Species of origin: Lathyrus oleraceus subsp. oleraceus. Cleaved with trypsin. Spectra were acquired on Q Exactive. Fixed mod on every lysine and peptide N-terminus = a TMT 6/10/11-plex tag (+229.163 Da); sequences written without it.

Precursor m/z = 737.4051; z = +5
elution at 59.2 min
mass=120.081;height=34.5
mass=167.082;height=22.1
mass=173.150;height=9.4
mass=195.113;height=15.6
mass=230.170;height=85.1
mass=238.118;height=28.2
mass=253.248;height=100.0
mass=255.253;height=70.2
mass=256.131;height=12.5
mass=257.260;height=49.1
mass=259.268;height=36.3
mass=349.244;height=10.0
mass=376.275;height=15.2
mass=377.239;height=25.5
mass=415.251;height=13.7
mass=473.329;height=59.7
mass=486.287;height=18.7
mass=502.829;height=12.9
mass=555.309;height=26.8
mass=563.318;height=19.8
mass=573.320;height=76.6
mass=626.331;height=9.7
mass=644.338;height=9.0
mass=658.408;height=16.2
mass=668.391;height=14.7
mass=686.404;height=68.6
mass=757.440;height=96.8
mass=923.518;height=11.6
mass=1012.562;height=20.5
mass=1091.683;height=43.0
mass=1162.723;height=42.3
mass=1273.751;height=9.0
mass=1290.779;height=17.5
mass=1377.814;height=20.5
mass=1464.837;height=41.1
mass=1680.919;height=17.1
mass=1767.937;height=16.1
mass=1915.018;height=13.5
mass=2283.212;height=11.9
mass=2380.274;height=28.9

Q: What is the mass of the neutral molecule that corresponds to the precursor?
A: By the relation M = (m/z − 1.00728) × 5, M is 3681.989 Da.

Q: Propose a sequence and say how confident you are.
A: ANASIAPSAPPPPPASLFSSESSQASSSKPK
ID confidence: 99%
Could also be: nothing close

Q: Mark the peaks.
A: 120.08 (immonium F), 195.11 (internal PP), 230.17 (whole tag), 238.12 (internal APS-H2O), 256.13 (internal APS), 376.28 (y1+), 415.25 (b2+), 473.33 (y2+), 486.29 (b3+), 502.83 (y5++), 555.31 (b4-H2O+), 563.32 (internal PPPASL), 573.32 (b4+), 658.41 (a5+), 668.39 (b5-H2O+), 686.40 (b5+), 757.44 (b6+), 923.52 (b8-H2O+), 1012.56 (b9+), 1091.68 (y6+), 1162.72 (y7+), 1273.75 (y8-NH3+), 1290.78 (y8+), 1377.81 (y9+), 1464.84 (y10+), 1680.92 (y12+), 1767.94 (y13+), 1915.02 (y14+), 2283.21 (y18+), 2380.27 (y19+)

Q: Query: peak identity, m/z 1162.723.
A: The annotation at m/z 1162.723 is y7+, which stands for the last 7 residues (ASSSKPK), charge 1+.

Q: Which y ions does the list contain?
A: y1, y2, y5, y6, y7, y8, y9, y10, y12, y13, y14, y18 and y19.

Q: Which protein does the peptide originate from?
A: Adenylyl cyclase-associated protein (KIW84_074285, A0A9D5A099, Pisum sativum), residues 222 to 252.